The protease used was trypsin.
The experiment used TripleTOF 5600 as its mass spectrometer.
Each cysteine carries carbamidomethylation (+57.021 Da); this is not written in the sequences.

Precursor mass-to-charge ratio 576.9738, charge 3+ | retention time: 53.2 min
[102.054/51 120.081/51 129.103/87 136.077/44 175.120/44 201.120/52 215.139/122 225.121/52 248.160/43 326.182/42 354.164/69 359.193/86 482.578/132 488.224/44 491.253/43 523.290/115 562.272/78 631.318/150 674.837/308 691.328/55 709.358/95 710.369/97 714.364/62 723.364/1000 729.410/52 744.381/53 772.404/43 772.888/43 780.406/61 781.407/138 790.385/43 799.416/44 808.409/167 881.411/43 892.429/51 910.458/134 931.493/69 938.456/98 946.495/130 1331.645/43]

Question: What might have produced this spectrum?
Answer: LGLPSSLDRVEGAMQR
ID confidence: confident, 99%
Other candidates: n/a

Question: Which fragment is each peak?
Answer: 102.054 is immonium E; 175.120 is y1; 482.578 is y13^3; 488.224 is y4-17; 562.272 is y5; 631.318 is y11^2; 674.837 is y12^2; 691.328 is y6; 714.364 is y13-18^2; 723.364 is y13^2; 790.385 is y7; 799.416 is y15-18^2; 808.409 is y15^2; 946.495 is y8; 1331.645 is y12-17